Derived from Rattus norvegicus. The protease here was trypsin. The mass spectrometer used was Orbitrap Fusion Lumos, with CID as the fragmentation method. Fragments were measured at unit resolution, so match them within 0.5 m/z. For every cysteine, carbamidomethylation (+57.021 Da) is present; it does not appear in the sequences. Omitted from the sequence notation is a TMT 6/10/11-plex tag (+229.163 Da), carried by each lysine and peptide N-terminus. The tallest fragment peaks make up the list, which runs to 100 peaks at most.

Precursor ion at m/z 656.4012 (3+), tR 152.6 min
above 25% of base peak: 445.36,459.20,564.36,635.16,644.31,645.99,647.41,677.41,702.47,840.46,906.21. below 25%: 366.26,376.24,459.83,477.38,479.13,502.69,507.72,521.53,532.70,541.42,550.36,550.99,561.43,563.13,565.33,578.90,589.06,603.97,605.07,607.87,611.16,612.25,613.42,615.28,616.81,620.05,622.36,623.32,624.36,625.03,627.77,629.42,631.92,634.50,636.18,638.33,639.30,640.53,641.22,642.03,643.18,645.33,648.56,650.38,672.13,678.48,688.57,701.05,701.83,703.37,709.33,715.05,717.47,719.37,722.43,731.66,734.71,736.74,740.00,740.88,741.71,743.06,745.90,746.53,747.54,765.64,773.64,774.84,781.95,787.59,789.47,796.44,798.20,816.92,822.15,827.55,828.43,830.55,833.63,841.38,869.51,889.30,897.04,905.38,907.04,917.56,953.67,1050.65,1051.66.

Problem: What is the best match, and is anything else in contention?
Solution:
  SKGWPLYLSTK, 0.99

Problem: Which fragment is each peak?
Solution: 376.24 y1; 564.36 y3; 677.41 y4; 840.46 y5; 953.67 y6; 1050.65 y7; 647.41 y9^2; 917.56 b4; 459.20 b4^2; 507.72 b5^2; 645.99 b7^2; 702.47 b8^2; 745.90 b9^2; 787.59 b10-H2O^2; 477.38 y2 or y6^2; 650.38 p-H2O^3; 565.33 y3+i; 678.48 y4+i; 841.38 y5+i; 1051.66 y7+i